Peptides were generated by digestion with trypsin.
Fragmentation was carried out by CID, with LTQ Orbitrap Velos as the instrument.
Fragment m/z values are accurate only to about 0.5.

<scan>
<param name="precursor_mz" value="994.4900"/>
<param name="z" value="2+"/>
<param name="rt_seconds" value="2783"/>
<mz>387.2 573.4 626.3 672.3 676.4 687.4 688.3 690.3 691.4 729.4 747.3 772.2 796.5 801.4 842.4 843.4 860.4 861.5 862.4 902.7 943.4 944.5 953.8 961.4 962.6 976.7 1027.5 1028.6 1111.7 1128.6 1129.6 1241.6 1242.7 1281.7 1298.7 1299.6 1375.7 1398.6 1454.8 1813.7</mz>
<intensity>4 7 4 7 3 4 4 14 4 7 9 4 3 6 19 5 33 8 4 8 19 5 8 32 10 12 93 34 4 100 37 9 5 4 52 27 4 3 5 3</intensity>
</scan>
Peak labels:
387.2  y3 +IVR
573.4  y5 +GE
687.4  y6 +N
801.4  y7 +N
1027.5  y9 +PE
1128.6  y10 +T
1241.6  y11 +I
1298.7  y12 +G
1454.8  y14 +GV
902.7  y17 2+ +M(ox)DS
690.3  b7
747.3  b8 +G
860.4  b9 +I
961.4  b10 +T
1813.7  b18
1111.7  y10-NH3
1281.7  y12-NH3
672.3  b7-H2O
729.4  b8-H2O
842.4  b9-H2O
943.4  b10-H2O
1398.6  b14-NH3
691.4  b7 M+1
843.4  b9-H2O M+1
861.5  b9 M+1
944.5  b10-H2O M+1
962.6  b10 M+1
1028.6  y9 M+1
1129.6  y10 M+1
1242.7  y11 M+1
1299.6  y12 M+1
Best hit: AIM(ox)DSGVGITPENNGEIVR (secure)
Modified residues: oxidation on M3; Explained intensity: 93%; Cleavages seen: 11 of 18; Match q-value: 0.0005; Measured neutral mass: 1986.965 Da; Stretches of unproven order: A1-I2, M3-S5, G6-V7, P11-E12, G15-E16, I17-V18